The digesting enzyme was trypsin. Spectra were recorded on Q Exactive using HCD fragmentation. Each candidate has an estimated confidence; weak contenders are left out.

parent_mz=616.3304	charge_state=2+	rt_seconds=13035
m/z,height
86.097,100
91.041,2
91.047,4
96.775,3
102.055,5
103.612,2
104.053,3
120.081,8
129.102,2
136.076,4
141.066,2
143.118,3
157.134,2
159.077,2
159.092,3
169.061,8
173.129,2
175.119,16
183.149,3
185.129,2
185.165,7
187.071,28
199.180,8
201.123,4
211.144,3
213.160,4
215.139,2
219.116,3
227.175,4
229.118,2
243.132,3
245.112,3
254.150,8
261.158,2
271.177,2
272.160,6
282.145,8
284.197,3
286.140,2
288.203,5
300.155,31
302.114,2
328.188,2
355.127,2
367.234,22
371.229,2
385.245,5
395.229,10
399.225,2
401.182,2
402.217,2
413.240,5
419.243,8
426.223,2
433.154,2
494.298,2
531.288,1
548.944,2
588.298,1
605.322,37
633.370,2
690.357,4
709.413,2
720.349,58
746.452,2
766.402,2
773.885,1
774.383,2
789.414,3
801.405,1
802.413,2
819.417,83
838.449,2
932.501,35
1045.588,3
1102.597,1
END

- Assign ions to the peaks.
  - immonium L/I, 86.097
- a1, 102.055
- immonium M, 104.053
- a2, 159.077
- immonium W, 159.092
- b2-H2O, 169.061
- y1, 175.119
- IV-CO internal, 185.165
- b2, 187.071
- LI-CO internal, 199.180
- IV internal, 213.160
- LI internal, 227.175
- y2-NH3, 271.177
- a3, 272.160
- b3-H2O, 282.145
- GLI internal, 284.197
- y2, 288.203
- b3, 300.155
- DW internal, 302.114
- IVD internal, 328.188
- a4, 385.245
- b4-H2O, 395.229
- VDW internal, 401.182
- y3-NH3, 402.217
- b4, 413.240
- y3, 419.243
- DWM internal, 433.154
- b5-H2O, 494.298
- y4-NH3, 588.298
- y4, 605.322
- y5, 720.349
- y6-H2O, 801.405
- y6, 819.417
- y7, 932.501
- y8, 1045.588

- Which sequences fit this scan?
  EGLIVDWMLR
Certainty: very strong, 99%
Other possibilities: -

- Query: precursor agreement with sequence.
  The calculated m/z is 616.3288, so the error is +2.6 ppm.

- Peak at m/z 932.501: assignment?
  The ion at m/z 932.501 is y7, corresponding to the last 7 residues (IVDWMLR), charge 1+.

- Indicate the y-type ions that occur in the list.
  y1, y2, y3, y4, y5, y6, y7 and y8.

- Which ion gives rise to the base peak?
  m/z: 86.097 | Ion: immonium L/I | Description: the immonium ion of leucine or isoleucine